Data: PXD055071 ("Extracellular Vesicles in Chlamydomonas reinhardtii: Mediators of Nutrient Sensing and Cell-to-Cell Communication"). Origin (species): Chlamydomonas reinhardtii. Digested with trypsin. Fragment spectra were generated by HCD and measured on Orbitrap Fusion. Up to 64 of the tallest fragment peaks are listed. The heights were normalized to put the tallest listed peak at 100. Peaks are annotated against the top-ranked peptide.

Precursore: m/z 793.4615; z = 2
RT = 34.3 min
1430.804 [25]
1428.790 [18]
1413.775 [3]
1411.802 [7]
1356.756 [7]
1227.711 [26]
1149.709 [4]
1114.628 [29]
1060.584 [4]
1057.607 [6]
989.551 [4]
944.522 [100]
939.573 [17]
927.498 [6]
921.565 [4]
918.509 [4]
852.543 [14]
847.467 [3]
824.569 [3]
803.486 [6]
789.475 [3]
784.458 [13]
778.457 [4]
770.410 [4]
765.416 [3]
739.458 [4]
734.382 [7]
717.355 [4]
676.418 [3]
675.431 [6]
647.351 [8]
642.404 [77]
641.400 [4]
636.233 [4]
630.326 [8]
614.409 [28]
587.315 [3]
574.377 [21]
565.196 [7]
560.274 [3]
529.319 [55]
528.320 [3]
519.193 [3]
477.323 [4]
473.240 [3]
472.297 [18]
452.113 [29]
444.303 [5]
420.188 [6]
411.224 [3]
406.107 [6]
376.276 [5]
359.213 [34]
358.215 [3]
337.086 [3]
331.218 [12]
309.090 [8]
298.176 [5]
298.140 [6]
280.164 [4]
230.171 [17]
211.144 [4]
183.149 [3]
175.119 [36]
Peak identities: 175.119 (y1), 647.351 (y5), 734.382 (y6), 847.467 (y7), 944.522 (y8), 1057.607 (y9), 1114.628 (y10), 1227.711 (y11), 359.213 (b1), 472.297 (b2), 529.319 (b3), 642.404 (b4), 739.458 (b5), 852.543 (b6), 939.573 (b7), 1149.709 (b9), 1411.802 (b11), 420.188 (y3-NH3), 630.326 (y5-NH3), 717.355 (y6-NH3), 927.498 (y8-NH3), 921.565 (b7-H2O), 331.218 (a1), 444.303 (a2), 614.409 (a4), 784.458 (precursor-H2O 2+), 183.149 (int. IP-CO), 211.144 (int. IP), 280.164 (int. PIS-H2O), 298.176 (int. PIS), 358.215 (int. PLF), 473.240 (int. PLFD), 230.171 (intact tag)
Proposed sequence: [+229.1629]-ELGIPISPLFDR [95%]
Molecular formula: C71[13C]4H121N16[15N]O20; Error: +0.4 ppm; Share of listed intensity explained: 73%; Order taken from the database: P8-L9, F10-D11